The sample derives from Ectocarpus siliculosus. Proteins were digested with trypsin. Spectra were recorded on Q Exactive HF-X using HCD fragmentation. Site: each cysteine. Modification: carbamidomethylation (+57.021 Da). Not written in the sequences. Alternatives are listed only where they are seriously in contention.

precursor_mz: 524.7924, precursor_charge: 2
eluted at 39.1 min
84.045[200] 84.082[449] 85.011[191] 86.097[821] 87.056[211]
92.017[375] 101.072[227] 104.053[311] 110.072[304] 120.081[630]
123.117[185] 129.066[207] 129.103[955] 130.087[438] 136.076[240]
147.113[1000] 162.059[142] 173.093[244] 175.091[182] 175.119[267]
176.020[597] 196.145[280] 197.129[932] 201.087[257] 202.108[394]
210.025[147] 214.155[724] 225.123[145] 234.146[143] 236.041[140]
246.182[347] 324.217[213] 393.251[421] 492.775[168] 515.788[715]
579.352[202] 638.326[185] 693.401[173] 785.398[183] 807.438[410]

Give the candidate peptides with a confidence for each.
QINNSVFVK (prob. 99%)

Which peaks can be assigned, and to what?
147.113 = y1+; 129.103 = y1-H2O+; 86.097 = Imm-L/I; 214.155 = a2+; 515.788 = precursor-H2O++; 120.081 = Imm-F; 84.082 = Imm-K-NH3; 130.087 = y1-NH3+; 393.251 = y3+; 807.438 = y7+; 246.182 = y2+; 101.072 = a1+; 87.056 = Imm-N; 579.352 = y5+; 84.045 = Imm-Q-NH3; 638.326 = b6-H2O+; 785.398 = b7-H2O+; 693.401 = y6+; 225.123 = b2-NH3+

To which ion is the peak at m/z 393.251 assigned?
That peak, m/z 393.251, is y3+: the last 3 residues (FVK), charge 1+.

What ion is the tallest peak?
The ion at m/z 147.113 is y1+, corresponding to the last residue (K), charge 1+.

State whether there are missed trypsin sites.
Missed cleavages: none.

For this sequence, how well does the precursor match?
Calculated m/z 524.7929 implies an error of -1.0 ppm.